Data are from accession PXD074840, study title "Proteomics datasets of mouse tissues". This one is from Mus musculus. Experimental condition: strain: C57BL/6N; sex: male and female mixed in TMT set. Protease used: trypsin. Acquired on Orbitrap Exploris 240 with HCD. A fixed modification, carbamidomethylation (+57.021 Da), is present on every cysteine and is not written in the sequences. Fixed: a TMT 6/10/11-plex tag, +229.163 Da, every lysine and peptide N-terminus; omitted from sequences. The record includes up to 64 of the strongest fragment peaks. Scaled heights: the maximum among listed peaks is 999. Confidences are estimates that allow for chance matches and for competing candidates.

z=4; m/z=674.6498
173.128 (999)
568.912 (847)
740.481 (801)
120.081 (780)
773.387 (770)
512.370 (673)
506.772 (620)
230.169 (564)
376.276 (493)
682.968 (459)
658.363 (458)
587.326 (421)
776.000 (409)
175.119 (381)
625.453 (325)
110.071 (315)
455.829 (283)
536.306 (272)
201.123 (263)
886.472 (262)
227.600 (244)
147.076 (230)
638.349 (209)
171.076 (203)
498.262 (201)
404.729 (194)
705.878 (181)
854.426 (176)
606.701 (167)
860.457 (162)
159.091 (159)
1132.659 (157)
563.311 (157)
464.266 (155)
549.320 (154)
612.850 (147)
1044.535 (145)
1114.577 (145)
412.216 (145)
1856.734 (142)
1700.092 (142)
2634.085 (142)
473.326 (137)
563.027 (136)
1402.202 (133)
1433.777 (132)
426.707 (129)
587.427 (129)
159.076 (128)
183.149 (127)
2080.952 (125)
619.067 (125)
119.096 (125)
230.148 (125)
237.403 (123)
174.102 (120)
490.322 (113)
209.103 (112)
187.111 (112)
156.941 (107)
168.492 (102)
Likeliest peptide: KPLLLILDDATSALDAGNQLR
Chance of being right: 0.99
Modifications: only the fixed ones | Elemental formula: C114[13C]8H209N29[15N]2O36 | Calculated mass: 2694.5686 Da | Precursor error: +0.6 ppm | Bonds covered: 14 of 20 | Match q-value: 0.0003 | Protein match: Antigen peptide transporter 1 (Tap1, P21958) | Protein positions: 636-656
Matched peaks:
- 175.119: y1 +R
- 587.326: y5
- 658.363: y6 +A
- 773.387: y7 +D
- 886.472: y8 +L
- 1044.535: y10 +SA
- 587.427: b1 +K
- 455.829: b4++ +PLL
- 512.370: b5++ +L
- 568.912: b6++ +I
- 625.453: b7++ +L
- 682.968: b8++ +D
- 740.481: b9++ +D
- 776.000: b10++ +A
- 230.169: cleaved tag